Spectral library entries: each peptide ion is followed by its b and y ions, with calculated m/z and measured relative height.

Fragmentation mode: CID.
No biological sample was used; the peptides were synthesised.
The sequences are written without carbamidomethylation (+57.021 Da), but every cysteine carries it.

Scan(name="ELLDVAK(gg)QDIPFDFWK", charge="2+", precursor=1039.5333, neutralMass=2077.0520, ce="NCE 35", MZ=[1931.95, 1745.87, 1722.85, 1607.82, 1598.81, 1508.75, 1483.78, 1437.72, 1239.66, 1195.58, 1126.57, 1067.52, 1011.55, 975.01, 966.48, 952.49, 918.47, 883.49, 861.93, 839.41, 804.41, 799.91, 754.88, 742.36, 719.36, 641.35, 595.29, 570.31, 480.26, 471.24, 333.19], relInt=[1.0, 3.0, 1.0, 3.0, 4.0, 13.0, 2.0, 11.0, 35.0, 10.0, 6.0, 11.0, 7.0, 2.0, 1.0, 17.0, 4.0, 6.0, 6.0, 100.0, 6.0, 2.0, 2.0, 2.0, 2.0, 3.0, 4.0, 2.0, 7.0, 2.0, 2.0], ann=["b15", "b14", "y13", "y12", "b13", "y11", "b12", "y10", "b10", "y9", "b9", "y8", "b8", "y15++", "b15++", "y7", "y14++", "b7", "y13++", "y6", "y12++", "b13++", "y11++", "y5", "y10++", "b6", "y4", "b5", "y3", "b4", "y2"])

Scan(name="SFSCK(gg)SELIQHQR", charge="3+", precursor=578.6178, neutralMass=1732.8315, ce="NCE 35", MZ=[1053.47, 811.34, 794.46, 780.37, 750.37, 724.31, 716.34, 706.86, 681.38, 626.84, 568.30, 527.24, 505.77, 482.17, 462.26, 440.24, 397.74, 341.19, 322.14, 303.18, 235.11], relInt=[1.0, 1.0, 2.0, 2.0, 100.0, 1.0, 1.0, 17.0, 3.0, 5.0, 9.0, 1.0, 4.0, 2.0, 3.0, 6.0, 4.0, 1.0, 1.0, 3.0, 4.0], ann=["b8", "b6", "y6", "b12++", "y11++", "b5", "b11++", "y10++", "y5", "y9++", "y4", "b8++", "y8++", "b4", "y7++", "y3", "y6++", "y5++", "b3", "y2", "b2"])

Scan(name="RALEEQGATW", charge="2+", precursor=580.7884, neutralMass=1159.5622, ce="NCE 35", MZ=[956.48, 855.43, 820.35, 784.39, 727.37, 691.30, 599.31, 562.26, 478.74, 470.27, 434.20, 428.22, 377.18, 341.23, 306.14, 205.10], relInt=[100.0, 81.7, 3.3, 5.0, 20.0, 10.0, 10.0, 43.3, 45.0, 31.7, 10.0, 5.0, 3.3, 5.0, 58.3, 31.7], ann=["b9", "b8", "y7", "b7", "b6", "y6", "b5", "y5", "b9++", "b4", "y4", "b8++", "y3", "b3", "y2", "y1"])

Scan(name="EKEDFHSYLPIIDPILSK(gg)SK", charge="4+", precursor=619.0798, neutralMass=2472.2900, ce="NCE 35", MZ=[1149.52, 1001.56, 999.51, 956.00, 899.46, 886.54, 844.49, 842.91, 800.97, 794.39, 789.48, 786.34, 776.40, 747.39, 736.87, 719.44, 680.33, 676.40, 666.68, 662.90, 658.03, 649.28, 637.67, 623.79, 599.97, 575.26, 563.31, 562.28, 557.83, 529.93, 502.21, 501.28, 491.59, 476.28, 443.77, 338.70, 234.14], relInt=[3.0, 4.0, 1.0, 4.0, 12.0, 18.0, 3.0, 7.0, 1.0, 100.0, 7.0, 23.0, 5.0, 2.0, 25.0, 2.0, 30.0, 52.0, 3.0, 6.0, 22.0, 1.0, 3.0, 2.0, 1.0, 9.0, 42.0, 34.0, 4.0, 6.0, 10.0, 17.0, 3.0, 9.0, 56.0, 3.0, 3.0], ann=["b9", "y8", "b17++", "b16++", "b15++", "y7", "y14++", "b14++", "y13++", "b13++", "y6", "b6", "b19+++", "b18+++", "b12++", "y12++", "b11++", "y5", "b17+++", "y11++", "y16+++", "b5", "b16+++", "b10++", "b15+++", "b9++", "y4", "b14+++", "y9++", "b13+++", "b4", "y8++", "b12+++", "y3", "y7++", "y5++", "y2"])

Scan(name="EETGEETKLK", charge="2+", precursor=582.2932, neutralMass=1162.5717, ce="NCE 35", MZ=[1034.54, 1017.47, 905.49, 904.39, 804.45, 747.42, 618.38, 546.20, 517.77, 509.24, 489.34, 453.25, 417.16, 402.73, 388.29, 374.22, 260.20, 259.09], relInt=[9.1, 31.8, 54.5, 4.5, 36.4, 13.6, 31.8, 36.4, 90.9, 18.2, 31.8, 100.0, 9.1, 9.1, 4.5, 4.5, 13.6, 13.6], ann=["y9", "b9", "y8", "b8", "y7", "y6", "y5", "b5", "y9++", "b9++", "y4", "y8++", "b4", "y7++", "y3", "y6++", "y2", "b2"])

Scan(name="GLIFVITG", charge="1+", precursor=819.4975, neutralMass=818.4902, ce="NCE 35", MZ=[744.47, 643.42, 536.31, 530.33, 431.27, 389.24], relInt=[100.0, 87.0, 3.0, 41.0, 5.0, 2.0], ann=["b7", "b6", "y5", "b5", "b4", "y4"])

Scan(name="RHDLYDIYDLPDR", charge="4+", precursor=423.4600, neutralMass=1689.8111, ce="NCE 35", MZ=[800.37, 652.82, 615.31, 596.28, 538.76, 500.28, 457.23, 435.55, 409.19, 400.69, 397.85, 389.69, 387.20, 359.51, 308.16, 290.15, 250.65, 229.12, 194.10, 175.12], relInt=[2.0, 13.0, 10.0, 100.0, 8.0, 4.0, 23.0, 25.0, 2.0, 5.0, 8.0, 4.0, 45.0, 6.0, 3.0, 4.0, 4.0, 1.0, 10.0, 1.0], ann=["b6", "b10++", "y5", "b9++", "b8++", "y4", "b7++", "b10+++", "b3", "b6++", "b9+++", "y6++", "y3", "b8+++", "y5++", "y2", "y4++", "b5+++", "y3++", "y1"])